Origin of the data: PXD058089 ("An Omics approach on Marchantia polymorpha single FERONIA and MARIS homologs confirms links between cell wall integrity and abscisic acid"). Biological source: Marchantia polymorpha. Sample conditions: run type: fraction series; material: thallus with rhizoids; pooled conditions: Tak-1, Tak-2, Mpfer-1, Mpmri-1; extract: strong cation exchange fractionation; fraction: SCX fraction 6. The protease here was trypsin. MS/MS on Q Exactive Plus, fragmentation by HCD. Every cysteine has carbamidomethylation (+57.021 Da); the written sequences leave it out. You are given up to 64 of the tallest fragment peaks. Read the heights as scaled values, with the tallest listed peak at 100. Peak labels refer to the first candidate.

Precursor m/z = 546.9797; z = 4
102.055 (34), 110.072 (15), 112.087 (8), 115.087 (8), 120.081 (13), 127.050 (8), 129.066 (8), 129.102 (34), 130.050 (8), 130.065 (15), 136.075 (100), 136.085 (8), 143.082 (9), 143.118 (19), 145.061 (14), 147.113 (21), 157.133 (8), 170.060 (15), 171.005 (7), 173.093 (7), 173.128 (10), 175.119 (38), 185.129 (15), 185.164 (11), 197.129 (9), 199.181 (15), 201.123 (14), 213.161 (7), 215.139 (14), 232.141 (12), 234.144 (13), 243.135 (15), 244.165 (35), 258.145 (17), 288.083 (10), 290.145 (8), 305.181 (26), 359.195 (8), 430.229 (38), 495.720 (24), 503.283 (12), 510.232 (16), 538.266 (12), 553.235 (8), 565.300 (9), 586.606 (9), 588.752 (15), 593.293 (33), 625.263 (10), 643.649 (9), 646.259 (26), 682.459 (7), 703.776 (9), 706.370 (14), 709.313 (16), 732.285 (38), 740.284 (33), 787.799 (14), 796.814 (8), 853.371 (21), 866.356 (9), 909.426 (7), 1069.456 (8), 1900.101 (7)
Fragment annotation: 175.119 is y1, 290.145 is y2, 510.232 is y4, 625.263 is y5, 740.284 is y6, 853.371 is y7, 495.720 is y8++, 553.235 is y9++, 588.752 is y10++, 646.259 is y11++, 703.776 is y12++, 732.285 is y13++, 796.814 is y14++, 258.145 is b2, 359.195 is b3, 430.229 is b4, 593.293 is b5, 787.799 is y14-H2O++, 565.300 is a5, 173.093 is int TA, 288.083 is int GDD, 102.055 is Imm-E, 110.072 is Imm-H, 112.087 is Imm-R-NH3, 136.075 is Imm-Y
Top hit: KETAYEGDDADHIDDGYDR - 99%
Formula: C90H129N25O39
Error: +0.8 ppm
Bond coverage: 16 of 18
Protein: RanBP2-type domain-containing protein (Mp_1g17820, A0AAF6ARC2)
Residues: 94-112
Protein's organism: Marchantia polymorpha